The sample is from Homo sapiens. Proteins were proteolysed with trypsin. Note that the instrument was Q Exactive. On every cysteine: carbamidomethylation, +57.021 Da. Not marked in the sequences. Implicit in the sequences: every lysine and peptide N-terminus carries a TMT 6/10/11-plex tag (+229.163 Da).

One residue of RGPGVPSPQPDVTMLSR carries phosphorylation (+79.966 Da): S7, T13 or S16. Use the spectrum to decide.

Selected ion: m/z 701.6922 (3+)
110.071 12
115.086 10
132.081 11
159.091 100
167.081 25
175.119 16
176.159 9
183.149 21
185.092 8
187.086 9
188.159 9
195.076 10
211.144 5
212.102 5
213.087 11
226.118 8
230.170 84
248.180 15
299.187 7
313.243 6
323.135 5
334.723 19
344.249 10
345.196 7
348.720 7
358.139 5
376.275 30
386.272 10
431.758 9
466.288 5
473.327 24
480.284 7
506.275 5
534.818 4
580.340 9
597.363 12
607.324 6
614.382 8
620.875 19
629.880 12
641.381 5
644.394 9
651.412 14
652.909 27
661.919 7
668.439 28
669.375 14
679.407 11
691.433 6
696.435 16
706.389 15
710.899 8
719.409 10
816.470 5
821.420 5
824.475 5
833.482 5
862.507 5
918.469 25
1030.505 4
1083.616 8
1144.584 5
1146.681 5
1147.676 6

Evidence: y5 at 607.324, y6 at 706.389 and y8 at 918.469. Fits S7. Does not fit T13. S7, not S16, is consistent with y5 at 607.324, y6 at 706.389 and y8 at 918.469. The modification is placed on S7, which gives RGPGVPS(+79.97)PQPDVTMLSR.

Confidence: firm
Ions assigned:
y1: 175.119
whole tag: 230.170
b4^2+: 299.187
b5^2+: 348.720
b1: 386.272
b7-98^2+: 431.758
b8-98^2+: 480.284
y4: 506.275
b4-17: 580.340
b4: 597.363
y5: 607.324
a5: 668.439
b5-17: 679.407
b5: 696.435
y6: 706.389
y7: 821.420
b7-98: 862.507
y8: 918.469